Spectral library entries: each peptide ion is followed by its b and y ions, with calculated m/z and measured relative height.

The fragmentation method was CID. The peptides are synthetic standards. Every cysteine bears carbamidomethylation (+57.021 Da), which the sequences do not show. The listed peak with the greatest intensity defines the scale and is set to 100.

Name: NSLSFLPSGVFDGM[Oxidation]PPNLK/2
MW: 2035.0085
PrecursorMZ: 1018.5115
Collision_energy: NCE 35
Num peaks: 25
471.2926 1 y4
549.2667 2 b5
568.3453 22 y5
662.3508 12 b6
687.8397 3 y13^2
715.3807 2 y6
744.3818 4 y14^2
772.4022 7 y7
861.4320 3 y16^2
887.4291 7 y8
903.4570 1 b9
917.9741 4 y17^2
961.4901 2 y18^2
1002.5255 6 b10
1034.4976 11 y9
1133.5659 2 y10
1149.5939 2 b11
1190.5874 4 y11
1264.6208 4 b12
1277.6195 3 y12
1374.6722 100 y13
1468.6777 13 b14
1487.7562 11 y14
1634.8247 2 y15
1721.8567 2 y16

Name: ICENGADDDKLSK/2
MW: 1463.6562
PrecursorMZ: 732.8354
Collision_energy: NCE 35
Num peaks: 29
234.1448 8 y2
274.1220 18 b2
347.2289 12 y3
403.1646 10 b3
474.7353 4 y9^2
475.3239 24 y4
517.2075 7 b4
531.7567 2 y10^2
559.7245 1 b10^2
574.2290 4 b5
590.3508 27 y5
596.2780 14 y11^2
616.2666 1 b11^2
645.2661 6 b6
659.7827 8 b12^2
676.2933 100 y12^2
705.3777 35 y6
760.2930 10 b7
820.4047 30 y7
875.3199 13 b8
891.4418 14 y8
948.4633 40 y9
990.3469 19 b9
1062.5062 50 y10
1118.4419 10 b10
1191.5488 56 y11
1231.5260 24 b11
1318.5580 13 b12
1351.5795 2 y12

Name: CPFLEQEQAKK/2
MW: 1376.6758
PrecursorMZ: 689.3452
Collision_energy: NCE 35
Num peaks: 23
258.0907 8 b2
275.2078 9 y2
346.2449 10 y3
405.1591 63 b3
430.7273 4 y7^2
474.3035 24 y4
487.2693 10 y8^2
518.2432 33 b4
560.8035 65 y9^2
603.3461 39 y5
609.3299 52 y10^2
616.2924 37 b10^2
647.2858 48 b5
731.4046 49 y6
775.3444 14 b6
860.4472 100 y7
904.3869 12 b7
973.5313 60 y8
1032.4456 14 b8
1103.4827 32 b9
1120.5997 28 y9
1217.6525 2 y10
1231.5776 24 b10

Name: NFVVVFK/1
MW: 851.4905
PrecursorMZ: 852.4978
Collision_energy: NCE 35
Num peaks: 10
262.1186 15 b2
294.1812 14 y2
361.1870 100 b3
393.2496 38 y3
460.2554 93 b4
492.3181 30 y4
559.3239 50 b5
591.3865 15 y5
706.3923 28 b6
738.4549 6 y6

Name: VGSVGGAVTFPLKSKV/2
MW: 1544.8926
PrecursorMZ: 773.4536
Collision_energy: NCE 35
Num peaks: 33
244.1292 2 b3
246.1812 3 y2
333.2133 14 y3
343.1976 2 b4
400.2191 1 b5
457.2405 2 b6
461.3082 14 y4
509.8184 2 y9^2
528.2776 9 b7
545.3370 1 y10^2
573.8477 3 y11^2
574.3923 6 y5
602.3585 12 y12^2
627.3461 10 b8
650.8666 2 b14^2
651.8926 13 y13^2
671.4450 100 y6
695.4086 23 y14^2
714.9141 70 b15^2
723.9194 56 y15^2
728.3937 6 b9
818.5134 43 y7
875.4622 18 b10
919.5612 81 y8
972.5149 4 b11
1018.6295 50 y9
1085.5990 7 b12
1089.6666 14 y10
1146.6881 27 y11
1203.7096 49 y12
1213.6940 12 b13
1300.7260 13 b14
1302.7780 7 y13

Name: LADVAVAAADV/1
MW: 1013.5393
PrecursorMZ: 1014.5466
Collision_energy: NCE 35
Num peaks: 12
399.2238 2 b4
446.2245 2 y5
470.2609 3 b5
545.2930 4 y6
569.3293 16 b6
616.3301 2 y7
640.3665 25 b7
711.4036 43 b8
782.4407 65 b9
830.4254 1 y9
897.4677 100 b10
901.4625 2 y10